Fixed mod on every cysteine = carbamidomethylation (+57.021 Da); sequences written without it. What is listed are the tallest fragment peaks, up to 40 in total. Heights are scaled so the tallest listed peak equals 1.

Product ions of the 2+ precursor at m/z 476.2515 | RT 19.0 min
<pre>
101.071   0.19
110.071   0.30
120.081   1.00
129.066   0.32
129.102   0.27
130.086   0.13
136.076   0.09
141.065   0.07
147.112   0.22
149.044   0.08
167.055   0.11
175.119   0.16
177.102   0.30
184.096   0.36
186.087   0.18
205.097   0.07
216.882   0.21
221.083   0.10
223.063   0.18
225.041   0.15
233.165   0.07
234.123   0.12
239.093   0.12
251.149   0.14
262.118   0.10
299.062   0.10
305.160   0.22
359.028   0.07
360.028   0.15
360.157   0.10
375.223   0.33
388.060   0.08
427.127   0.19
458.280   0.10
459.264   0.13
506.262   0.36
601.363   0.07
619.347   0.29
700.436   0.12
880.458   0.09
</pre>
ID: AGGFLMK(succ)K - near certain, 99%
PTMs: succinylation on K7; Formula: C43H70N10O12S; Monoisotopic mass: 950.4895 Da; Intensity explained: 53%; Bonds covered: 7 of 7; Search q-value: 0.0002; Protein match: Phosphoglycerate kinase 1 (Pgk1, P09411); Order not shown by the fragments: none
Identified fragments: 147.112 [y1], 375.223 [y2], 506.262 [y3], 619.347 [y4], 880.458 [y7], 129.066 [b2], 186.087 [b3], 129.102 [y1-H2O], 130.086 [y1-NH3], 101.071 [a2], 177.102 [int GF-CO], 205.097 [int GF], 262.118 [int GGF], 360.157 [int MK(succ)], 120.081 [immonium F]

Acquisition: The material is from Mus musculus. The study asks how lysine succinylation of brain proteins changes after intracerebral hemorrhage in mice. Hemorrhage was induced by collagenase injection into the left striatum, with saline-injected sham controls. Brain tissue was taken 3 days later for label-free quantitative succinylproteomics, with three biological replicates per group. Conditions of this sample: strain: C57BL/6; material: brain tissue; treatment: sham (saline injection); time: 3 days after surgery; extract: succinyllysine-enriched peptides. The peptides result from digestion with trypsin. MS2 spectra: HCD, acquired on Q Exactive HF.